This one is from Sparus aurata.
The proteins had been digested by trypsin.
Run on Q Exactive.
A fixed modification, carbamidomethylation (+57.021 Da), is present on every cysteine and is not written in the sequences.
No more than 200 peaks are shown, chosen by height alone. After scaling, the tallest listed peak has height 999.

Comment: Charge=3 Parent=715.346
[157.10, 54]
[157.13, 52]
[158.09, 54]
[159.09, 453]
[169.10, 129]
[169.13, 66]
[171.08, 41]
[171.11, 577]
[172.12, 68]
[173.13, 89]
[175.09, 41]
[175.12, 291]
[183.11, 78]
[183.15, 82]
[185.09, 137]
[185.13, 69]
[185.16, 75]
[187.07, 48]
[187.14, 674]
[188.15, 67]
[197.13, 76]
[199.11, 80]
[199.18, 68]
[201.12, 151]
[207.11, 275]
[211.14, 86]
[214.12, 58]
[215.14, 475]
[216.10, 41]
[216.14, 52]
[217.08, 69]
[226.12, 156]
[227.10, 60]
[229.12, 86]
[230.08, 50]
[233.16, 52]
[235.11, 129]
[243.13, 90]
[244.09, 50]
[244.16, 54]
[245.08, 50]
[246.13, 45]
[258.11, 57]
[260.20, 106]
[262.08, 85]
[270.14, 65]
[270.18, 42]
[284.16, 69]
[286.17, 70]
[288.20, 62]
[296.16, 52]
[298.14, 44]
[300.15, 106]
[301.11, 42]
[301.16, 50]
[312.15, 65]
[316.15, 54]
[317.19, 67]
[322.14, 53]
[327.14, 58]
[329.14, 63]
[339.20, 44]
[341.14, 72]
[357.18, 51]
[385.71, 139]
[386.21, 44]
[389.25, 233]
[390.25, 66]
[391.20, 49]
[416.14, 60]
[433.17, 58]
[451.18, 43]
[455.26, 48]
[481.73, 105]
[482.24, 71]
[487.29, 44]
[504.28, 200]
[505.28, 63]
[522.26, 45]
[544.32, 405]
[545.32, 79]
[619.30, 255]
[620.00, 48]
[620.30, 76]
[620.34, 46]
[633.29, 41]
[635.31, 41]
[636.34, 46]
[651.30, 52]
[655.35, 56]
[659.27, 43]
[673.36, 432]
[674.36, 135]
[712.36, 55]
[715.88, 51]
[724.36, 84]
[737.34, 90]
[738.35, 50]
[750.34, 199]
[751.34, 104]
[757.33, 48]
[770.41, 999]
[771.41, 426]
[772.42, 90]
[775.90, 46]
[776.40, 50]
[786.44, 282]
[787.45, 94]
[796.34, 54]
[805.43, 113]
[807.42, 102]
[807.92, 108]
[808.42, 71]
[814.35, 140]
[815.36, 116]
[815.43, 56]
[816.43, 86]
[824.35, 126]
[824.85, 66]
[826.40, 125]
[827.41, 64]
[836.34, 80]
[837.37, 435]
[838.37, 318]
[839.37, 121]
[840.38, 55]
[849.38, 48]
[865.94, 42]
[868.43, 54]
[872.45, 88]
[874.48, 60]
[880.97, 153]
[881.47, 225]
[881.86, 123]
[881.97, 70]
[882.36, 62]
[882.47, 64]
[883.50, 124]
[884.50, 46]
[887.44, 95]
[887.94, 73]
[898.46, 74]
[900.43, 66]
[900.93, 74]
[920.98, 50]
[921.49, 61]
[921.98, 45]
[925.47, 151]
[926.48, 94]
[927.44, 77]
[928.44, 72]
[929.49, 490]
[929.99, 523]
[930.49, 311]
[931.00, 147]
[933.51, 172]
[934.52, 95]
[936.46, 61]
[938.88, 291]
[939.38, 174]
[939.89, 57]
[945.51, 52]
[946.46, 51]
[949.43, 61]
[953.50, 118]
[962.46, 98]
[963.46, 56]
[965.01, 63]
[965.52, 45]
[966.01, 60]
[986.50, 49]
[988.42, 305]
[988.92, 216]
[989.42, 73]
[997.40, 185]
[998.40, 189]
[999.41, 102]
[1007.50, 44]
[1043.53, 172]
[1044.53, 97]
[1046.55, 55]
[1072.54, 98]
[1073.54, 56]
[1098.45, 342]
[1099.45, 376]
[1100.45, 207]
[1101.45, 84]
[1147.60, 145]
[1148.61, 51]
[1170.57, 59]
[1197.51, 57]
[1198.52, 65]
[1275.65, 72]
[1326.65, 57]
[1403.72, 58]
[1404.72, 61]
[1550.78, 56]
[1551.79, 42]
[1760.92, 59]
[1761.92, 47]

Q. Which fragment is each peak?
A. 770.41 is y7+, 673.36 is y6+, 771.41 is y7+ 13C, 544.32 is y5+, 988.42 is b9+, 175.12 is y1+, 207.11 is a2+, 1043.53 is y9+, 814.35 is b7+, 385.71 is y7++, 674.36 is y6+ 13C, 235.11 is b2+, 883.50 is y8+, 815.36 is b7+ 13C, 1044.53 is y9+ 13C, 772.42 is y7+ 13C2, 545.32 is y5+ 13C, 989.42 is b9+ 13C, 341.14 is internal-PEN, 317.19 is y3+, 433.17 is b4-H2O+, 655.35 is y6-H2O+, 316.15 is internal-SEV, 796.34 is b7-H2O+, 158.09 is y1-NH3+, 322.14 is b3+, 651.30 is b6+, 357.18 is internal-ENI, 946.46 is y17-H2O++, 884.50 is y8+ 13C, 386.21 is y7++ 13C, 298.14 is internal-SEV-H2O, 451.18 is b4+, 633.29 is b6-H2O+

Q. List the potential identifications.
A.
* SFSEVTYSSLCLPENIAAR - very high
Probable co-eluting peptide: TLAPPLFQENVFIEGSRPK [z=3] - 215.14 is b2+, 244.16 is y2+, 286.17 is b3+, 786.44 is y7+, 933.51 is y8+, 1403.72 is y12+, 1550.78 is y13+, 1760.92 is y15+